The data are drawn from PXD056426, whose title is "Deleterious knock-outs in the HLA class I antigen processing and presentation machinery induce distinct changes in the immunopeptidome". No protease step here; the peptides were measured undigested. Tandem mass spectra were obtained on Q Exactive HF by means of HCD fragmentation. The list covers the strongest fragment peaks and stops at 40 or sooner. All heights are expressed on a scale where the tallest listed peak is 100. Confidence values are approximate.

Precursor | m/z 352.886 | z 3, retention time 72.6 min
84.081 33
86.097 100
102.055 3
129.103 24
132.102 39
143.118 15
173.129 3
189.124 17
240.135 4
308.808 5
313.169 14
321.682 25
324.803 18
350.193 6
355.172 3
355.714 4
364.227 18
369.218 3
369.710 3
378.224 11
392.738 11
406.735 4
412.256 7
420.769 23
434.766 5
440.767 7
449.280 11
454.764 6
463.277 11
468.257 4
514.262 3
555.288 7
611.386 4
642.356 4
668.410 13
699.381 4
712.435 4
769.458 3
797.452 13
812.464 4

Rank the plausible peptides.
KEVERILGL [98%]

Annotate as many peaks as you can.
imm(K-NH3) at 84.081; imm(L/I) at 86.097; imm(E) at 102.055; y1 at 132.102; y2 at 189.124; b2-H2O at 240.135; b5-NH3(2+) at 313.169; b5(2+) at 321.682; b6-H2O(2+) at 369.218; b6-NH3(2+) at 369.710; b6(2+) at 378.224; b7(2+) at 434.766; b8-NH3(2+) at 454.764; b8(2+) at 463.277; internal EVER at 514.262; b5 at 642.356

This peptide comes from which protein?
Non-structural maintenance of chromosomes element 4 homolog A (NSMCE4A, Q9NXX6), residues 265 to 273.